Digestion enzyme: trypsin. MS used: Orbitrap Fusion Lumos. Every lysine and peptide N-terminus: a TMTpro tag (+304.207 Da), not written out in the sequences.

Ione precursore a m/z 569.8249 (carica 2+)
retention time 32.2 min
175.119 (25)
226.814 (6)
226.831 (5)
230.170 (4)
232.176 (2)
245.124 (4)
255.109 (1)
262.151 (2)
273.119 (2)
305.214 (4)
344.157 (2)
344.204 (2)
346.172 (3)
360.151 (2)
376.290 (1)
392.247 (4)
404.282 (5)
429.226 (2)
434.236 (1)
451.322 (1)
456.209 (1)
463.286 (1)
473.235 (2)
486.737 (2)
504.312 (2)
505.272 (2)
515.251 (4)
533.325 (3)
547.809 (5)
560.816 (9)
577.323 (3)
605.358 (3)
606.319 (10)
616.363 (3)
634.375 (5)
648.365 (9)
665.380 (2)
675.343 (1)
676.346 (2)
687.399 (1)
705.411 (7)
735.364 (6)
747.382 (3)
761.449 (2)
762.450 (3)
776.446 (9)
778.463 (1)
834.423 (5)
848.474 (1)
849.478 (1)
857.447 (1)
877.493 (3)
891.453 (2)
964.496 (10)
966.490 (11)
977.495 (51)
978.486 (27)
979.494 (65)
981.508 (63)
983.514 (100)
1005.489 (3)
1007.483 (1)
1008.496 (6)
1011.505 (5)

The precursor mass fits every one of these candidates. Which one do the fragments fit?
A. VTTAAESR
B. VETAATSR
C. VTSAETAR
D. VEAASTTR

Option B: VETAATSR. Ion types: b and y; matched: 5 for A, 12 for B, 3 for C and 5 for D.

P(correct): 0.99
Labelled peaks: {"y1": 175.119, "y2": 262.151, "y4": 434.236, "y5": 505.272, "y6": 606.319, "y7": 735.364, "b1": 404.282, "b2": 533.325, "b3": 634.375, "b4": 705.411, "b5": 776.446, "b6": 877.493, "y2-NH3": 245.124, "y3-NH3": 346.172, "b3-H2O": 616.363, "b4-H2O": 687.399, "a1": 376.290, "precursor-H2O++": 560.816, "whole tag": 305.214}